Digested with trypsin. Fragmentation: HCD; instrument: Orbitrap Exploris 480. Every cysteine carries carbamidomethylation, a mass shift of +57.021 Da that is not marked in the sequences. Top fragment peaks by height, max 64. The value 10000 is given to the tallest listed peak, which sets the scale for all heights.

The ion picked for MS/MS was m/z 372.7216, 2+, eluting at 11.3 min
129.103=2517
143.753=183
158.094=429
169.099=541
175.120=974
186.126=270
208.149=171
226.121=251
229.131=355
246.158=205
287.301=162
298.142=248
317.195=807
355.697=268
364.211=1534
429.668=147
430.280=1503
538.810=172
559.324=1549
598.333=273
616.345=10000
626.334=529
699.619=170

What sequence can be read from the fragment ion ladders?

The precursor at m/z 372.7216 with charge 2+ has a neutral mass of 743.429 Da.

The y series goes from the C-terminus, and its starting value is water plus a proton (19.018):
y1 175.120: +156.102 = R
y2 246.158: +71.038 = A
y3 317.195: +71.037 = A
y4 430.280: +113.085 = L/I
y5 559.324: +129.044 = E
y6 616.345: +57.021 = G
Delta mass, final y ion to intact peptide (MH+): 128.09 = K

Match = KGEIAAR, mass (calc.) = 743.429 Da. The ladders do not distinguish L from I.

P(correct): 0.99
Fragment annotation: y1 +R 175.120; y2 +A 246.158; y3 +A 317.195; y4 +I 430.280; y5 +E 559.324; y6 +G 616.345; b2 +KG 186.126; y1-NH3 158.094; y2-NH3 229.131; y6-H2O 598.333; b2-NH3 169.099; b3-NH3 298.142; parent-NH3²⁺ 364.211